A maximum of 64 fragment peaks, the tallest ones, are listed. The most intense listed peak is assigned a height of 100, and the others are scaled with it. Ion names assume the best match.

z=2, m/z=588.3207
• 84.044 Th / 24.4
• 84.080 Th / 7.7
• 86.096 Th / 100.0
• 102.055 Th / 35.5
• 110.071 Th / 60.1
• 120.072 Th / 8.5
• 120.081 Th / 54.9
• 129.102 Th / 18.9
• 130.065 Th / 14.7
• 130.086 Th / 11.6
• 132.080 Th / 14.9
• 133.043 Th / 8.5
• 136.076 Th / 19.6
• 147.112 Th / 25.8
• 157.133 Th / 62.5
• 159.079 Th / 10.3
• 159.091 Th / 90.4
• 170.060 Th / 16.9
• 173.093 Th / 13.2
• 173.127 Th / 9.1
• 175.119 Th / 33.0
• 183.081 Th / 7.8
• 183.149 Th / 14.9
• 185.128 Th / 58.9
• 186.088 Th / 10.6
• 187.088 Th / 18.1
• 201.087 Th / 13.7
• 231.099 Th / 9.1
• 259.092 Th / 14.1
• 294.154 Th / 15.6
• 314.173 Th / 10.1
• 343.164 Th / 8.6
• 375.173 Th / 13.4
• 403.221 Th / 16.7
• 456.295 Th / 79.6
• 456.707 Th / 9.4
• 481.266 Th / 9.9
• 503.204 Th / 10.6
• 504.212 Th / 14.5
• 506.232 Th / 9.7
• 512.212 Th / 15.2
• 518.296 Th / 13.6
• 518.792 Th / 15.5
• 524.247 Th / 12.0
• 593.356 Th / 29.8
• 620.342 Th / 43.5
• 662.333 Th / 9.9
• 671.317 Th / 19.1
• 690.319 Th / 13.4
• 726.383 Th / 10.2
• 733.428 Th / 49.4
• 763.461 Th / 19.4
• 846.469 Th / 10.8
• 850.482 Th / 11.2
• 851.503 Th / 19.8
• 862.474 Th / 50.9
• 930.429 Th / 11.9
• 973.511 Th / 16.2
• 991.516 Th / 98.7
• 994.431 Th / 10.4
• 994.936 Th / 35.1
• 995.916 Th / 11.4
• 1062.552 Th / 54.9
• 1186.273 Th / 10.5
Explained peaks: y1 +K 147.11 | y5 620.34 | y6 +L 733.43 | y7 +E 862.47 | y8 +E 991.52 | y9 +A 1062.55 | b2 +LA 185.13 | b3 +E 314.17 | y1-H2O 129.10 | y1-NH3 130.09 | y8-H2O 973.51 | a2 157.13 | int LC[+57.0215]T 375.17 | int ELC[+57.0215]T 504.21 | E-H2O immonium 84.04 | K-NH3 immonium 84.08 | L/I immonium 86.10 | E immonium 102.06 | C(cam) immonium 133.04
Best hit: LAEELC[+57.0215]TLVK [very strong]
Mods: carbamidomethylation on C6
Chemical formula: C51H90N12O17S
Calculated mass: 1174.6268 Da
Precursor error: +0.1 ppm
Explained intensity: 45%
Protein: Pre-rRNA processing protein (TGME49_225125, S8GF05)
Protein positions: 1036-1045
Order taken from the database: C6-V9
Looks chimeric with: VGHHSTSDDSFQYRPSGELEAWGQSGIHPIAR (6+), giving y1 175.12 | b3 294.15 | y4 456.30 | y5 593.36 | y7 763.46

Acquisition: The origin of the sample is Toxoplasma gondii ME49. Sample conditions: strain: ME49; extract: in-gel tryptic digest. The peptides come from proteins digested with trypsin. Which instrument? Orbitrap Eclipse.